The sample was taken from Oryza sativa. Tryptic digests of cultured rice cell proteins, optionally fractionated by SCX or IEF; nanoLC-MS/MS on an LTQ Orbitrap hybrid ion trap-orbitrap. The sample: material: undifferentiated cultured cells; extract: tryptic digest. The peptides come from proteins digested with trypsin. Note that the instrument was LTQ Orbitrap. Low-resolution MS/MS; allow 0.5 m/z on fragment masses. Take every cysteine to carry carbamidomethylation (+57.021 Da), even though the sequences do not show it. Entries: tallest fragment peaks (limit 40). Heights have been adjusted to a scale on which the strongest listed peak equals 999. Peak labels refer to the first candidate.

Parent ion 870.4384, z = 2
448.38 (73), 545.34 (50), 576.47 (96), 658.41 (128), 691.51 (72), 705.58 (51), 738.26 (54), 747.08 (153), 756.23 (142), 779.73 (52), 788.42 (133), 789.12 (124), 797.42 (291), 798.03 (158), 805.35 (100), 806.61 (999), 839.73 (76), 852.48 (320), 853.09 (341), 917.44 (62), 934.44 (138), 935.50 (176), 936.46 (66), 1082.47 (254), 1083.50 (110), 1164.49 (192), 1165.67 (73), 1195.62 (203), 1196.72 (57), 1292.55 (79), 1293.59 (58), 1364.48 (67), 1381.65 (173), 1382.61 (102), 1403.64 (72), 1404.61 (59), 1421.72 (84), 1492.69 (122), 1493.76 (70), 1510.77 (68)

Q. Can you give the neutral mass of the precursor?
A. Applying (m/z − 1.00728) × 2 yields 1738.862 Da.

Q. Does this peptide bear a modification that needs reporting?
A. No, there is none to report.

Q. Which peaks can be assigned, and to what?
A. 448.38: y4+, 576.47: y5+ +K, 935.50: y8+ +ETE, 1082.47: y9+ +F, 1195.62: y10+ +L, 1381.65: y12+ +GE, 691.51: y12++, 1510.77: y13+ +E, 756.23: y13++, 806.61: y14++ +T, 545.34: b5+, 658.41: b6+ +L, 805.35: b7+ +F, 934.44: b8+ +E, 1164.49: b10+ +TE, 1292.55: b11+ +K, 1421.72: b12+ +E, 1492.69: b13+ +A, 1403.64: b12-H2O+, 747.08: b13++ or y13-H2O++, 788.42: y7-H2O+ or b7-NH3+, 797.42: b14++ or y14-H2O++, 936.46: y8+ isotope, 1083.50: y9+ isotope, 1165.67: b10+ isotope, 1196.72: y10+ isotope, 1293.59: b11+ isotope, 1382.61: y12+ isotope

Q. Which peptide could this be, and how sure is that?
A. KTEGELFETEKEATK
Posterior probability: 0.99
Competing matches: n/a

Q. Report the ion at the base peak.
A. The ion y14++ accounts for m/z 806.61: the last 14 residues (TEGELFETEKEATK), charge 2+.

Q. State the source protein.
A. 60S ribosomal protein L6 (Os04g0473400, A0A5S6RB87), residues 160 to 174; number of other genes with the same peptide: 2.

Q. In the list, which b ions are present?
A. b5, b6, b7, b8, b10, b11, b12 and b13.

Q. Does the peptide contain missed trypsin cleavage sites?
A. 2, located after K1 and K11.